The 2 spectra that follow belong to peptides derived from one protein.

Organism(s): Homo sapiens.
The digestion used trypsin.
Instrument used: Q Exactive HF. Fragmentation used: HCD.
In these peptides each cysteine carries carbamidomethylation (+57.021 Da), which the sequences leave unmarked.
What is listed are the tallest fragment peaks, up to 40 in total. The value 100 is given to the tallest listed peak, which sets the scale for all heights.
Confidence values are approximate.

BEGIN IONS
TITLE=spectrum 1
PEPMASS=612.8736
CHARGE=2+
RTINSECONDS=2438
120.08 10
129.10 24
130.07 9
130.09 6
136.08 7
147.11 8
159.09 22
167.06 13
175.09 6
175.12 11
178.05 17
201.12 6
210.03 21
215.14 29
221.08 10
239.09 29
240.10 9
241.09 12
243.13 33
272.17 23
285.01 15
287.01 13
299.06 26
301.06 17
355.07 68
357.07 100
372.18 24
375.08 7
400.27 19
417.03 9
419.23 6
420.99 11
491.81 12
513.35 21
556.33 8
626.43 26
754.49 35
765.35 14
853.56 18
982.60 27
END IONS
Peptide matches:
1. LEEVQLLKPR [99%]
Fragment annotation: 175.12 is y1 | 272.17 is y2 | 400.27 is y3 | 513.35 is y4 | 626.43 is y5 | 754.49 is y6 | 853.56 is y7 | 982.60 is y8 | 491.81 is y8²⁺ | 556.33 is y9²⁺ | 243.13 is b2 | 372.18 is b3 | 215.14 is a2

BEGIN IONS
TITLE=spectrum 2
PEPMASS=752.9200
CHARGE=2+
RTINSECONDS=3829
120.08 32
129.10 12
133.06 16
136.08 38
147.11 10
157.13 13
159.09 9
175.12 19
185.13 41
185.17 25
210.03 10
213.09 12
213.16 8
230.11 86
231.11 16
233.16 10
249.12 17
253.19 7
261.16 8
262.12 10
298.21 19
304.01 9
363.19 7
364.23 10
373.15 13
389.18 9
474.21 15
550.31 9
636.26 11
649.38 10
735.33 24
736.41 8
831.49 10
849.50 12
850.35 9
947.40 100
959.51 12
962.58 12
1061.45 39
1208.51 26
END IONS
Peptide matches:
1. LLHWVSLLGQQPN [99%]
Fragment annotation: 133.06 is y1 | 230.11 is y2 | 364.23 is b3 | 550.31 is b4 | 649.38 is b5 | 736.41 is b6 | 849.50 is b7 | 962.58 is b8 | 213.09 is y2-NH3 | 831.49 is b7-H2O | 159.09 is W immonium

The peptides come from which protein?
NACHT, LRR and PYD domains-containing protein 5 (NLRP5, P59047).

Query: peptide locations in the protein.
LLHWVSLLGQQPN (665-677), LEEVQLLKPR (1171-1180).

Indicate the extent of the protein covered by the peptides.
The peptides include 23 of the 1200 residues of the protein (2%).